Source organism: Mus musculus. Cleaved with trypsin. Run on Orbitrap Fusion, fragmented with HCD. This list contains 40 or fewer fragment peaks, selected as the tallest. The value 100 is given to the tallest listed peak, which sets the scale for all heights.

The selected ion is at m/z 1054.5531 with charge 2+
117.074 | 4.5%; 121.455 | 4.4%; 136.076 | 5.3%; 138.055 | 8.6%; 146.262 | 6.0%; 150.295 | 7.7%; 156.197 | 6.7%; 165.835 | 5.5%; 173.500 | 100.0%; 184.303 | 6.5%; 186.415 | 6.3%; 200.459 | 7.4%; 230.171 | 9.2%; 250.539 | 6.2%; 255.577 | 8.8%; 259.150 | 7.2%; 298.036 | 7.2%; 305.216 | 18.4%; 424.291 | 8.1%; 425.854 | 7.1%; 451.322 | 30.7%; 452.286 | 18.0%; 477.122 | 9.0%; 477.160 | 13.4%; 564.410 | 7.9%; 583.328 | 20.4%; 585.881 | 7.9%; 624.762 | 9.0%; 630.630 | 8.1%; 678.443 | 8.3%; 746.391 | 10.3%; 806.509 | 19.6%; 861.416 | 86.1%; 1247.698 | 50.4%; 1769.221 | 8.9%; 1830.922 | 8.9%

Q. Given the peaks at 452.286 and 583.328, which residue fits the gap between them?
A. Difference 131.042, in line with methionine (M) (residue mass 131.040).

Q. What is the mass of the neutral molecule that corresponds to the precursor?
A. The calculation (m/z − 1.00728) × 2 returns 2107.092 Da.

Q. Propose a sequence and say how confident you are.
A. [+304.2071]-FMYDPQTDQNIK[+304.2071]
Conf.: 0.99

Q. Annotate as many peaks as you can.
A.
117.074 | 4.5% ?; 121.455 | 4.4% ?; 136.076 | 5.3% immonium Y; 138.055 | 8.6% ?; 146.262 | 6.0% ?; 150.295 | 7.7% ?; 156.197 | 6.7% ?; 165.835 | 5.5% ?; 173.500 | 100.0% ?; 184.303 | 6.5% ?; 186.415 | 6.3% ?; 200.459 | 7.4% ?; 230.171 | 9.2% ?; 250.539 | 6.2% ?; 255.577 | 8.8% ?; 259.150 | 7.2% ?; 298.036 | 7.2% ?; 305.216 | 18.4% whole tag; 424.291 | 8.1% a1; 425.854 | 7.1% ?; 451.322 | 30.7% y1; 452.286 | 18.0% b1; 477.122 | 9.0% ?; 477.160 | 13.4% ?; 564.410 | 7.9% y2; 583.328 | 20.4% b2; 585.881 | 7.9% ?; 624.762 | 9.0% ?; 630.630 | 8.1% ?; 678.443 | 8.3% ?; 746.391 | 10.3% b3; 806.509 | 19.6% y4; 861.416 | 86.1% b4; 1247.698 | 50.4% y8; 1769.221 | 8.9% ?; 1830.922 | 8.9% ?

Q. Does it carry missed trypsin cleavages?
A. No missed sites.